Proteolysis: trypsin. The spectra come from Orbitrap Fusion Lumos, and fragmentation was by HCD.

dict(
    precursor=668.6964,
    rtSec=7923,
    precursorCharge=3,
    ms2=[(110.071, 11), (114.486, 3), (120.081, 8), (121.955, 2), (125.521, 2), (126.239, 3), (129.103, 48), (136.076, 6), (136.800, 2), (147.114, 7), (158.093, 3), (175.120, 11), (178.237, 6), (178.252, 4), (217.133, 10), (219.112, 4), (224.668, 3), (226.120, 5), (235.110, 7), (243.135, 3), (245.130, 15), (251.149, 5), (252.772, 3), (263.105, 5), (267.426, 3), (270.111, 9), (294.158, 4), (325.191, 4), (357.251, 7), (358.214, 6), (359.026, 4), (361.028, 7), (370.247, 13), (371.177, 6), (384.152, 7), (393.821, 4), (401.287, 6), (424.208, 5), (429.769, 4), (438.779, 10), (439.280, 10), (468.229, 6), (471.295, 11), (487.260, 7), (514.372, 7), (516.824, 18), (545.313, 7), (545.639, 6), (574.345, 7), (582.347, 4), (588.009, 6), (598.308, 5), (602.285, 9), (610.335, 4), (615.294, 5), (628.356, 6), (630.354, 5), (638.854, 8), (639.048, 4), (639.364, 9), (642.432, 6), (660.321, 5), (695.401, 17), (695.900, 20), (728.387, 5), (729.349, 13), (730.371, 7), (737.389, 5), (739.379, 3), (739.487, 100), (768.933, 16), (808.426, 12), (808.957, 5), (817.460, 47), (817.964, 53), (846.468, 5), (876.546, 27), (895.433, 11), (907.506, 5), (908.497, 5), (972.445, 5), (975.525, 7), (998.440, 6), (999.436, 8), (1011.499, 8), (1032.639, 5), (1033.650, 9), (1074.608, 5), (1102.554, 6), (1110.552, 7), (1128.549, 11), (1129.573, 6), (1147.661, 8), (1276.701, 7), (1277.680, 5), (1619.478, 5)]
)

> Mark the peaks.
imm(H): 110.071
imm(F): 120.081
y1-NH3: 158.093
y1: 175.120
internal PF-CO: 217.133
internal PQ: 226.120
internal IE: 243.135
internal PF: 245.130
internal GVH: 294.158
internal PFI: 358.214
y6(2+): 370.247
b3: 371.177
y3: 401.287
y7(2+): 438.779
y7(2+) isotope: 439.280
b4: 468.229
internal PFIE: 487.260
y4: 514.372
y9(2+): 516.824
y14(3+): 545.313
y10(2+): 574.345
y15(3+): 588.009
internal PFIED: 602.285
b5: 615.294
y11-NH3(2+): 630.354
y11(2+): 638.854
y5: 642.432
y12(2+): 695.401
y12(2+) isotope: 695.900
b6: 728.387
y6: 739.487
y13(2+): 768.933
y14-NH3(2+): 808.957
y14(2+): 817.460
y14(2+) isotope: 817.964
y7: 876.546
b8: 972.445
y9: 1032.639
b10-H2O: 1110.552
b10: 1128.549
y10: 1147.661
y11: 1276.701

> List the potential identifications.
[Gln->pyro-Glu]-QMKPFIEDGVHPQLLIR, very high